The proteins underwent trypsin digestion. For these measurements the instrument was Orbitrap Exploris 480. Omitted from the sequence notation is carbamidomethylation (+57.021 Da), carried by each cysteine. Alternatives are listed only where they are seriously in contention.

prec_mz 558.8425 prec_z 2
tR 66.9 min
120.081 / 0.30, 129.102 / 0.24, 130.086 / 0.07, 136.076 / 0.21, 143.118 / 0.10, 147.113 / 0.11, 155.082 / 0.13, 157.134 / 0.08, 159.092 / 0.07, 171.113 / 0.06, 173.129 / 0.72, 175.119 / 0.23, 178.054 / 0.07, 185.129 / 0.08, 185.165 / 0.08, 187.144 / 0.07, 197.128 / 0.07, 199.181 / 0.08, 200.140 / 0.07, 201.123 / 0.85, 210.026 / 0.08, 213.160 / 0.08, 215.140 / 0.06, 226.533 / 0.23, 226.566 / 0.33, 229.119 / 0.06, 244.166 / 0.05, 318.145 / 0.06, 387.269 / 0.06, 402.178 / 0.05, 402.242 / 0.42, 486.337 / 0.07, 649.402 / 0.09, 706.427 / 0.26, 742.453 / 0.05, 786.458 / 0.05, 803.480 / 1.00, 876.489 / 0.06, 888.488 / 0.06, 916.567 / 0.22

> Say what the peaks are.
{"y1": 175.119, "y3": 387.269, "y4": 486.337, "y5": 649.402, "y6": 706.427, "y7": 803.480, "y7^2": 402.242, "y8": 916.567, "b2": 201.123, "y7-17": 786.458, "a2": 173.129, "int PG": 155.082, "int VL-28": 185.165, "int VL": 213.160, "int PGY": 318.145, "imm Y": 136.076}

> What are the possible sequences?
TVLPGYVLVR (prob. 99%)

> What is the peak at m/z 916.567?
The ion observed at m/z 916.567 is y8. It represents the last 8 residues (LPGYVLVR), charge 1+.

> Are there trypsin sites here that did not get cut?
Zero.

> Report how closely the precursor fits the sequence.
+0.1 ppm, based on a calculated m/z of 558.8424.

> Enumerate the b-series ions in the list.
b2.